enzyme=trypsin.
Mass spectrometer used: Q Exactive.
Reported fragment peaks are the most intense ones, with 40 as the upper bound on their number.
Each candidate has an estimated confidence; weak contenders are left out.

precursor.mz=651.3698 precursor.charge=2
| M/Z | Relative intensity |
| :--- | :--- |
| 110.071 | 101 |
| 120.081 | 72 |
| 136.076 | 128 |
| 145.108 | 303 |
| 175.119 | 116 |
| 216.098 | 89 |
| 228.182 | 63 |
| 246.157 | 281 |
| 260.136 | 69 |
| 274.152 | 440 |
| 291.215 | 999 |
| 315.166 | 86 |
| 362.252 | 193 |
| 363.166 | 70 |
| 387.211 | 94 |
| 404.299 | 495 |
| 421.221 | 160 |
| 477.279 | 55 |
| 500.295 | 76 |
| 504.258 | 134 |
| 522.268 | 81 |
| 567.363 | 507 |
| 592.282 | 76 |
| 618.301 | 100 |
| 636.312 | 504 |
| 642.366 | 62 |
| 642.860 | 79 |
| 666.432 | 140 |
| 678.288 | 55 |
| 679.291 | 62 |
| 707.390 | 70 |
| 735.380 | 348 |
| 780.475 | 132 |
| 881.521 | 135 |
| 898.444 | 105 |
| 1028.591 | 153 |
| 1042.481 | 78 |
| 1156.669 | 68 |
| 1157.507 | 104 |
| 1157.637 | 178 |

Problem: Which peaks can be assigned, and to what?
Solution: 291.215: y1+, 404.299: y2+, 567.363: y3+, 666.432: y4+, 780.475: y5+, 881.521: y6+, 1028.591: y7+, 274.152: b1+, 421.221: b2+, 522.268: b3+, 636.312: b4+, 735.380: b5+, 898.444: b6+, 504.258: b3-H2O+, 618.301: b4-H2O+, 246.157: a1+, 707.390: a5+, 642.366: precursor-H2O++, 642.860: precursor-NH3++, 216.098: internal TN, 315.166: internal TNV, 363.166: internal FTN, 120.081: imm(F), 136.076: imm(Y), 145.108: cleaved tag

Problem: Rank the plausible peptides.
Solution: (+144.10)-EFTNVYIK(+144.10)
Reliability: firm, 99%
Could also be: nothing close

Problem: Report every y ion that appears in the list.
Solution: y1, y2, y3, y4, y5, y6 and y7.

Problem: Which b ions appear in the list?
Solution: b1, b2, b3, b4, b5 and b6.

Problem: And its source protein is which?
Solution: Polyadenylate-binding protein 1 (Pabpc1, P29341), residues 189 to 196; number of other genes with the same peptide: 5.

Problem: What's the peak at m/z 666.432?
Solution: m/z 666.432: y4+, the last 4 residues (VYIK), charge 1+.